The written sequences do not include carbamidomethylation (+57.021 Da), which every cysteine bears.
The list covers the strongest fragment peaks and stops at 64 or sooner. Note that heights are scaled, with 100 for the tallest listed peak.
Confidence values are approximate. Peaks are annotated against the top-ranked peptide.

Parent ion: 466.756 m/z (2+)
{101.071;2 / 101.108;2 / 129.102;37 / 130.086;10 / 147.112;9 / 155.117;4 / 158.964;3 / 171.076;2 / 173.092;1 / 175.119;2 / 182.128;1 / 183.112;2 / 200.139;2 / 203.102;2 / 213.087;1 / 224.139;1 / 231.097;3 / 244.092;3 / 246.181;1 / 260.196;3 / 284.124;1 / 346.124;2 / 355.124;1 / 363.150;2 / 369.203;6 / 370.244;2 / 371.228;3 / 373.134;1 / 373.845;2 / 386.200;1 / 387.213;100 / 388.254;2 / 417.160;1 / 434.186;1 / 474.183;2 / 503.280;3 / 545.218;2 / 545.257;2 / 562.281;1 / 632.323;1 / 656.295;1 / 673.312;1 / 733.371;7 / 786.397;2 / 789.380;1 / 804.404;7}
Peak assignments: 147.112 (y_1 +K) | 260.196 (y_2 +L) | 388.254 (y_3 +Q) | 503.280 (y_4 +D) | 632.323 (y_5 +E) | 733.371 (y_6 +T) | 804.404 (y_7 +A) | 200.139 (b_2 +KA) | 545.257 (b_5 +TED) | 673.312 (b_6 +Q) | 786.397 (b_7 +L) | 129.102 (y_1-H2O) | 130.086 (y_1-NH3) | 370.244 (y_3-H2O) | 371.228 (y_3-NH3) | 182.128 (b_2-H2O) | 183.112 (b_2-NH3) | 101.108 (a_1) | 346.124 (int TED) | 355.124 (int EDQ-H2O) | 373.134 (int EDQ) | 417.160 (int ATED) | 474.183 (int TEDQ) | 101.071 (Imm-Q)
Peptide: KATEDQLK (very strong, 99%)
Calculated monoisotopic mass: 931.4975 Da
Bond coverage: 7 of 7
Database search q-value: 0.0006
From protein: Albumin (Alb, P02770)
Position in protein: 562-569
Species: Rattus norvegicus
Order not fixed by the main ion series: none

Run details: Sample species: Rattus norvegicus. Conditions of this sample: method: nanoLC-MS/MS, data-dependent acquisition, label-free. Digest: trypsin.